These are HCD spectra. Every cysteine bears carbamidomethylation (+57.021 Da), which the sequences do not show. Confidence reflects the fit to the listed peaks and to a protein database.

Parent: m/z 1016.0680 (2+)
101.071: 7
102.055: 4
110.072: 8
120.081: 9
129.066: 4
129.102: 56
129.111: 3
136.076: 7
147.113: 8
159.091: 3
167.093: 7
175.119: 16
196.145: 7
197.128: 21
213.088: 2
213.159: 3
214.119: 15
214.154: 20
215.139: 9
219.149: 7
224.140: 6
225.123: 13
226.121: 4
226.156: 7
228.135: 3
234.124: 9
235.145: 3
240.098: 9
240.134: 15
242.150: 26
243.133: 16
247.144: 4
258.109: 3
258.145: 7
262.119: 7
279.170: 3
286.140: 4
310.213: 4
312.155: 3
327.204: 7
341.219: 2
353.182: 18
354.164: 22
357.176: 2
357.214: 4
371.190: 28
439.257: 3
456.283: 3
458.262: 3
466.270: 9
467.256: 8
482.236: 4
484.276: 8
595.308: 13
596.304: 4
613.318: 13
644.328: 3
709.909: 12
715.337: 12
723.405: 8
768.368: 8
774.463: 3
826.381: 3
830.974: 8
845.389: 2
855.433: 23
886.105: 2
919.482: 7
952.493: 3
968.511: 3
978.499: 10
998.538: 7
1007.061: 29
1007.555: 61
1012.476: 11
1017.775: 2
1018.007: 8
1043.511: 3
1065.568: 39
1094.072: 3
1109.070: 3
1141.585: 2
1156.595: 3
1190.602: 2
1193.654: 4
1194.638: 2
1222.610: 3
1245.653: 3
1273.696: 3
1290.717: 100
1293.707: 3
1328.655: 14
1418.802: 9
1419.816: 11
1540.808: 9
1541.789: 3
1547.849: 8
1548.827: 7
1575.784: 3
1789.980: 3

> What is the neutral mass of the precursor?
2030.121 Da; that is (m/z − 1.00728) times 2.

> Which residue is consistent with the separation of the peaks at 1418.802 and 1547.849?
gap=129.047; residue=glutamate (E); residue mass=129.043

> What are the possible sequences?
QIELEKPKPIPYIYGSR [0.99]

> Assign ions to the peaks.
| m/z | ion |
|---|---|
| 175.119 | y1 |
| 482.236 | y4 |
| 855.433 | y7 |
| 968.511 | y8 |
| 1065.568 | y9 |
| 1193.654 | y10 |
| 1290.717 | y11 |
| 1418.802 | y12 |
| 709.909 | y12++ |
| 1547.849 | y13 |
| 830.974 | y14++ |
| 1789.980 | y15 |
| 242.150 | b2 |
| 371.190 | b3 |
| 484.276 | b4 |
| 613.318 | b5 |
| 1273.696 | y11-NH3 |
| 224.140 | b2-H2O |
| 225.123 | b2-NH3 |
| 353.182 | b3-H2O |
| 354.164 | b3-NH3 |
| 466.270 | b4-H2O |
| 723.405 | b6-H2O |
| 101.071 | a1 |
| 214.154 | a2 |
| 456.283 | a4 |
| 1007.061 | p-H2O++ |
| 1007.555 | p-NH3++ |
| 215.139 | IE-CO internal |
| 226.156 | KP internal |
| 240.134 | EK-H2O internal |
| 243.133 | IE internal |
| 258.145 | EK internal |
| 102.055 | E immonium |
| 136.076 | Y immonium |
| 1419.816 | y12 iso1 |

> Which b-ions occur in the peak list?
b2, b3, b4 and b5.

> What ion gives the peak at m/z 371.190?
The ion at m/z 371.190 is b3, corresponding to the first 3 residues (QIE), charge 1+.

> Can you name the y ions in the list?
y1, y4, y7, y8, y9, y10, y11, y12, y13, y14 and y15.